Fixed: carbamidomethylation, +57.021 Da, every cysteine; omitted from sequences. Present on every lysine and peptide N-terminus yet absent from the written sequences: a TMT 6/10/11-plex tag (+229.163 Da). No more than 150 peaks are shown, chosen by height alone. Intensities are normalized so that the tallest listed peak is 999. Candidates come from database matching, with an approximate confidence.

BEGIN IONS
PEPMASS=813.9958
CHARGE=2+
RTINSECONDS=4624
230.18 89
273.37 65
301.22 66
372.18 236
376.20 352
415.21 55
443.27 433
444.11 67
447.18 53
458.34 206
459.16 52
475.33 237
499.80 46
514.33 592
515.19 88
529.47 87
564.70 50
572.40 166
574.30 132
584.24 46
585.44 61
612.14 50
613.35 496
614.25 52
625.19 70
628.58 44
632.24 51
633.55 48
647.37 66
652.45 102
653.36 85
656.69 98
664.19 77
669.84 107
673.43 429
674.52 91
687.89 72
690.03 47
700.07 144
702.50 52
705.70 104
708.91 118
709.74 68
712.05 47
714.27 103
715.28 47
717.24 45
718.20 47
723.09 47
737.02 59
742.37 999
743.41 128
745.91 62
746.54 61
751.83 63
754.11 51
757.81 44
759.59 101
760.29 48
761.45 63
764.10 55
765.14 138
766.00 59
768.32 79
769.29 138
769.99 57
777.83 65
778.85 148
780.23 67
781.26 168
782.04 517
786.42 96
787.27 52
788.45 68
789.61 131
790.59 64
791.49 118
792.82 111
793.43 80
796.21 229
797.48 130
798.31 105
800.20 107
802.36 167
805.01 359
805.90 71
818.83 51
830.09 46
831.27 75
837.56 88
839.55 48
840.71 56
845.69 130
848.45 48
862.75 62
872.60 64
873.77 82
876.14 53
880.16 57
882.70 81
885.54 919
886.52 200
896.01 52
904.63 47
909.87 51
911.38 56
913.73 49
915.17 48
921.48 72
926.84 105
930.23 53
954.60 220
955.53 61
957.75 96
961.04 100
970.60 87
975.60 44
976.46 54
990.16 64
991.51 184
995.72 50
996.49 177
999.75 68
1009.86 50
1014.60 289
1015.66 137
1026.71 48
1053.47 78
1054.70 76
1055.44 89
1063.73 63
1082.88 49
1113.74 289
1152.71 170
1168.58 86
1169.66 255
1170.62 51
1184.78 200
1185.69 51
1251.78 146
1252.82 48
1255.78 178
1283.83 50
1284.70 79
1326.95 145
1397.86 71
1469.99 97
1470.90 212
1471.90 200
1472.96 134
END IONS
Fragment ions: 376.20: y1, 475.33: y2, 574.30: y3, 673.43: y4, 788.45: y5, 885.54: y6, 1014.60: y7, 1113.74: y8, 1184.78: y9, 1255.78: y10, 301.22: b1, 372.18: b2, 443.27: b3, 514.33: b4, 613.35: b5, 742.37: b6, 839.55: b7, 954.60: b8, 1053.47: b9, 1152.71: b10, 1251.78: b11, 458.34: y2-NH3, 415.21: a3, 585.44: a5, 805.01: precursor-H2O²⁺, 444.11: b3 isotope, 459.16: y2-NH3 isotope, 515.19: b4 isotope, 614.25: b5 isotope, 674.52: y4 isotope, 743.41: b6 isotope, 886.52: y6 isotope, 955.53: b8 isotope, 1015.66: y7 isotope, 1185.69: y9 isotope, 1252.82: b11 isotope
Top candidate: AAAAVEPDVVVK
How sure: 99%
Elemental formula: C68[13C]8H129N15[15N]2O21 | Theoretical neutral mass: 1625.9758 Da | Precursor error: +0.8 ppm | Cleavages seen: 11 of 11 | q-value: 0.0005 | Protein: Selenoprotein S (SELENOS, Q9BQE4) | Position in protein: 66-77 | Protein's organism: Homo sapiens | Neutral mass: 1625.977 Da | Order not fixed by the main ion series: none

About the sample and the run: Sample organism: Homo sapiens. Sample conditions: strain: SH-SY5Y; material: cell lysate; extract: streptavidin enrichment of probe-labelled proteins. For digestion, trypsin was used. MS/MS on Orbitrap Fusion Lumos, fragmentation by CID. The fragment scans are low resolution (about ±0.5 m/z).